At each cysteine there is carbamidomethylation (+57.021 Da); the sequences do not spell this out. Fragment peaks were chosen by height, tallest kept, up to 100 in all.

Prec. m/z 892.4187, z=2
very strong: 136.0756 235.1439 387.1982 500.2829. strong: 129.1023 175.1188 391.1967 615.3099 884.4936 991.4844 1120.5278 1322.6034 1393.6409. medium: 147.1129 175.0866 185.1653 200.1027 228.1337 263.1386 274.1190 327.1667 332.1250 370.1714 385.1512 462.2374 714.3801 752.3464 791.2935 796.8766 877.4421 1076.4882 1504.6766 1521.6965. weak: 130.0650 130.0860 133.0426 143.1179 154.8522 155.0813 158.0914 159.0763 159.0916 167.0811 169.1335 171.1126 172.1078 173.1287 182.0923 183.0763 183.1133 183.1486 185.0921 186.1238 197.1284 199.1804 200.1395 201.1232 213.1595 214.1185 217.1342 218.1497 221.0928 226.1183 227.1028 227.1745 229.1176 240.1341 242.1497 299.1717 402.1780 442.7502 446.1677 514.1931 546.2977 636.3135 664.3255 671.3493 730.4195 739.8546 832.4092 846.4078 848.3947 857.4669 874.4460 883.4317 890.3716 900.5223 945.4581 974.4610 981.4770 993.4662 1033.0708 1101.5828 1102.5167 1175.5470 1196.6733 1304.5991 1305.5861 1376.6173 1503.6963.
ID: YVQAW[+15.9949]ENYVDLPDR (90%)
Theoretical neutral mass: 1782.8213 Da
Error: +0.9 ppm
Matched intensity: 68%
Backbone bonds with an ion: 11 of 13
Neutral mass: 1782.823 Da
Fragment matches: 136.08: imm. Y, 158.09: y(1)-NH3, 159.09: imm. W, 172.11: QA-CO internal, 175.12: y(1), 200.10: QA internal, 200.14: VQ-CO internal, 201.12: DL-CO internal, 228.13: VQ internal, 229.12: DL internal, 235.14: a(2), 263.14: b(2), 274.12: AW[+15.9949] internal, 299.17: VQA internal, 332.13: W[+15.9949]E internal, 370.17: y(3)-NH3, 387.20: y(3), 391.20: b(3), 402.18: QAW[+15.9949] internal, 446.17: W[+15.9949]EN internal, 462.24: b(4), 500.28: y(4), 615.31: y(5), 714.38: y(6), 752.35: y(12)-H2O²⁺, 877.44: y(7), 890.37: b(7)-NH3, 974.46: y(8)-NH3, 991.48: y(8), 1102.52: y(9)-H2O, 1120.53: y(9), 1304.60: y(10)-H2O, 1305.59: y(10)-NH3, 1322.60: y(10), 1376.62: y(11)-NH3, 1393.64: y(11), 1503.70: y(12)-H2O, 1504.68: y(12)-NH3, 1521.70: y(12)

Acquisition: The sample was obtained from Moorella thermoacetica ATCC 39073. The study asks how sporulation temperature affects the structure and protein composition of Moorella thermoacetica spores. Spores were produced at the optimal (55 °C) or low-limit (45 °C) temperature, and total spore protein extracts were compared by label-free shotgun proteomics on three biological replicates per temperature. Conditions of this sample: strain: ATCC 39073; material: spores; treatment: sporulation at 55 °C; medium: meat liver agar; extract: total spore protein extract. The digest was prepared with trypsin. Instrument: Exactive Plus, HCD.